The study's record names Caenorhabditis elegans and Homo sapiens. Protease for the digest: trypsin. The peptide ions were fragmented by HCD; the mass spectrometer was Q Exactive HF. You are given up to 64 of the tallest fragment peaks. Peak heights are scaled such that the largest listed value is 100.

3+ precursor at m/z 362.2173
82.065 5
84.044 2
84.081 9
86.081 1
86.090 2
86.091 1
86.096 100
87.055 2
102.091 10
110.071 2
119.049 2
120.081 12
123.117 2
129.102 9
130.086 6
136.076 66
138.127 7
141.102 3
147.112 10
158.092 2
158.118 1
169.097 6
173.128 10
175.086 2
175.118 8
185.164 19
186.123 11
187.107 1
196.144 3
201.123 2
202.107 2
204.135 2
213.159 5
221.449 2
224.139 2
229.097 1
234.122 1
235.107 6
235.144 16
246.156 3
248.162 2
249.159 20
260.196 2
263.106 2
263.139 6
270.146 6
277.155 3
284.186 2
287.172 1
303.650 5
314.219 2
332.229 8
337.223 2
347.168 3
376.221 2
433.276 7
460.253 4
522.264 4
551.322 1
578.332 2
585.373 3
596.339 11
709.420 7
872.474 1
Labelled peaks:
y1 147.112
y2 332.229
y3 433.276
y4 596.339
y5 709.420
b2 213.159
b3 376.221
y1-H2O 129.102
y1-NH3 130.086
y2-H2O 314.219
y4-H2O 578.332
a2 185.164
VY-CO internal 235.144
YL-CO internal 249.159
VY internal 263.139
YL internal 277.155
TK[+57.0215] internal 287.172
immonium K-NH3 84.081
immonium L/I 86.096
immonium Y 136.076
Proposed peptide: IVYLYTK[+57.0215]K
Certainty: 70%